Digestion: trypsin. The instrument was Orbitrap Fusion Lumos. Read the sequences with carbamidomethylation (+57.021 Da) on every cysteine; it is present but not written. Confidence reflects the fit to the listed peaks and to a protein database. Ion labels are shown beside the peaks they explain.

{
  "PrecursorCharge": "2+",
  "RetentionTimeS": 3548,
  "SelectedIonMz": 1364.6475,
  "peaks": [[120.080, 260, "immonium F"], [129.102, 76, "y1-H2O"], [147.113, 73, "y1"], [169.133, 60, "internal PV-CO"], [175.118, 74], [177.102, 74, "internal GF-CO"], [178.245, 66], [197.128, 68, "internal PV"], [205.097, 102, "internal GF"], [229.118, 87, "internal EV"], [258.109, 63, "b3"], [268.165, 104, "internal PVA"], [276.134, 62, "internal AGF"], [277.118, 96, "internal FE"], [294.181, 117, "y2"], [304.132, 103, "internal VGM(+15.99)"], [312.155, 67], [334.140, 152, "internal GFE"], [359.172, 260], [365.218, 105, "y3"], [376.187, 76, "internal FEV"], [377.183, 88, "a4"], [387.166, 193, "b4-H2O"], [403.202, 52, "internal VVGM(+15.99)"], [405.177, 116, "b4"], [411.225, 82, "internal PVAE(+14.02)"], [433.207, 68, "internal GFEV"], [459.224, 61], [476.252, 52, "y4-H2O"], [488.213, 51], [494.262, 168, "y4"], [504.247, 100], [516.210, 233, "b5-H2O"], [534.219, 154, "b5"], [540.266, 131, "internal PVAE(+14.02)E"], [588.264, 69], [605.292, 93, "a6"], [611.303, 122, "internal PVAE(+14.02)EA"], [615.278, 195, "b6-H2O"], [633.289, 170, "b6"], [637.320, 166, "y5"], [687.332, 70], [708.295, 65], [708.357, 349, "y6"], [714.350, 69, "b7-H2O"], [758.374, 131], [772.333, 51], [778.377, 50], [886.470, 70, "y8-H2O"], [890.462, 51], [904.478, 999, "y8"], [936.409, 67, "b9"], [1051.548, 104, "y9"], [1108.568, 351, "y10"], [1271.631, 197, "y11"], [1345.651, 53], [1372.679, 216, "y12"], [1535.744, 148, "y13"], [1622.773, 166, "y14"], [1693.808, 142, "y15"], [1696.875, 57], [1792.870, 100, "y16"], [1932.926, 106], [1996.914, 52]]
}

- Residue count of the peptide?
  It contains 25 residues.

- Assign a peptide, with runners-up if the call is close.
    EAGFEVVGM(+15.99)VASYTYGFPVAE(+14.02)EAFK (prob. 90%)

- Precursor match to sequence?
  That is an error of +1.0 ppm, since the calculated m/z is 1364.6462.

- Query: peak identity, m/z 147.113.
  The signal at m/z 147.113 is annotated y1: the last residue (K), charge 1+.

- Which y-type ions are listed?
  y1, y2, y3, y4, y5, y6, y8, y9, y10, y11, y12, y13, y14, y15 and y16.

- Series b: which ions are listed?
  b3, b4, b5, b6 and b9.